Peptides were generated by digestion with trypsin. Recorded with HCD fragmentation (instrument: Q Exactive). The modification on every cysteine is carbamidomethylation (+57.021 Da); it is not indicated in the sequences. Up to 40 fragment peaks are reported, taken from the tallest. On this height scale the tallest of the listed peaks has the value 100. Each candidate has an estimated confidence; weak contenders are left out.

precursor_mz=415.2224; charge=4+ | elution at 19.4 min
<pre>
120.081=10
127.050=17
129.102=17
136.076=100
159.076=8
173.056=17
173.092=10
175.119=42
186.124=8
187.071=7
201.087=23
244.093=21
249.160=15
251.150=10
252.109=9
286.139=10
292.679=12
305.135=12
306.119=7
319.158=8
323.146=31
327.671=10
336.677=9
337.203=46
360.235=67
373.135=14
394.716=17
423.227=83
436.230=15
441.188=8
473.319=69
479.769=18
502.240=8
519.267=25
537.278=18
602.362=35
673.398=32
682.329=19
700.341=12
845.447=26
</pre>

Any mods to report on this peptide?
Modifications to report: none.

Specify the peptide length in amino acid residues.
Length: 15 residues.

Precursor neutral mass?
That works out to 1656.860 Da: (m/z − 1.00728) × 4.

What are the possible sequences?
ANHLTYLGDAEIGKR (confidence 0.99)

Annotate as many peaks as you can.
136.08 Y immonium, 423.23 y8^2+, 473.32 y4, 360.24 y3, 337.20 y6^2+, 175.12 y1, 602.36 y5, 673.40 y6, 323.15 b3, 845.45 y8, 519.27 b5-18, 201.09 internal AE, 244.09 internal GDA, 682.33 b6-18, 537.28 b5, 479.77 y9^2+, 394.72 y7^2+, 173.06 internal GD, 436.23 b4, 373.14 internal GDAE, 292.68 y5-18^2+, 305.14 b3-18, 700.34 b6, 173.09 internal AE-28, 251.15 internal HL, 286.14 internal LGD, 252.11 internal NH, 159.08 internal DA-28, 186.12 internal GK, 187.07 internal DA, 306.12 b3-17

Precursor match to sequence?
The expected m/z is 415.2219, making the error +1.3 ppm.

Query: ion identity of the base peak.
Peak at m/z 136.076, assigned Y immonium: the immonium ion of tyrosine.

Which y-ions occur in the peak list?
y1, y3, y4, y5, y6, y7, y8 and y9.

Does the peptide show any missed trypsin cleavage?
1, namely after K14.